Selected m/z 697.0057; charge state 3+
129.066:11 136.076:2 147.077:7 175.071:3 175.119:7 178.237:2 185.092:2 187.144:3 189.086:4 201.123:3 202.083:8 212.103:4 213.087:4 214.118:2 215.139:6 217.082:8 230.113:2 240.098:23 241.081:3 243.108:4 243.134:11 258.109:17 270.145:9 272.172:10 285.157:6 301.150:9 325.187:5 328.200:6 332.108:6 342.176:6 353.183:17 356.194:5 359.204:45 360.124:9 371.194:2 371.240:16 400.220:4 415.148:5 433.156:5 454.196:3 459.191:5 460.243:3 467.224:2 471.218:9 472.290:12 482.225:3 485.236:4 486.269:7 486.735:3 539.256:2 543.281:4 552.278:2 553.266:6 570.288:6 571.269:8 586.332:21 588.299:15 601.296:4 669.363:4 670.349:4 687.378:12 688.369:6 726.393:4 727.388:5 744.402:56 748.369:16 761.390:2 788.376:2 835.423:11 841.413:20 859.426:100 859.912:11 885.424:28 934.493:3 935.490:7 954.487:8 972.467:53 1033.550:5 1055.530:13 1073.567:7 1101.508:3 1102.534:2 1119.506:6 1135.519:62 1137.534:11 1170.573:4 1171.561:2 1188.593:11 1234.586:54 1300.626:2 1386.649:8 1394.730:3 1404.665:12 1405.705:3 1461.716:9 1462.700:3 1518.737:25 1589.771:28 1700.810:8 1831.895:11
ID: EQLEAGGGIVYSHFDDVPR 99%
Modifications: none | Elemental formula: C92H137N25O31 | Calculated monoisotopic mass: 2087.9912 Da | Explained intensity: 41% | Cleavages seen: 15 of 18 | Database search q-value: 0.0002 | Organism: Trichoplusia ni
Interpreted peaks: 129.066 is internal-AG | 136.076 is imm(Y) | 175.119 is y1 | 215.139 is internal-LE-CO | 230.113 is a2 | 240.098 is b2-H2O | 241.081 is b2-NH3 | 243.108 is internal-AGGG | 243.134 is internal-LE | 258.109 is b2 | 272.172 is y2 | 285.157 is internal-GGGI | 301.150 is y5++ | 353.183 is b3-H2O | 371.194 is b3 | 371.240 is y3 | 482.225 is b4-H2O | 486.269 is y4 | 486.735 is y8++ | 543.281 is a5 | 553.266 is b5-H2O | 571.269 is b5 | 601.296 is y5 | 748.369 is y6 | 859.912 is y16++ | 885.424 is y7 | 954.487 is b10 | 1135.519 is y9 | 1234.586 is y10 | 1461.716 is y13 | 1518.737 is y14 | 1589.771 is y15 | 1700.810 is y16-H2O | 1831.895 is y17

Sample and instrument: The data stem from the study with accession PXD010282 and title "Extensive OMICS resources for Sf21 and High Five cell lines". The study's record names Spodoptera frugiperda and Trichoplusia ni. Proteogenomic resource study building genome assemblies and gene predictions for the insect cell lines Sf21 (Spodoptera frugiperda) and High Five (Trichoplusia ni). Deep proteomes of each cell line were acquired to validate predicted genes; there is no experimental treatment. Conditions of this sample: strain: High Five; material: cells; extract: tryptic peptides, high pH reversed-phase prefractionated; method: MaxQuant Andromeda peak list, HCD FTMS. The proteins underwent trypsin digestion. Fragments with a clear isotope pattern were recalculated as singly charged ions.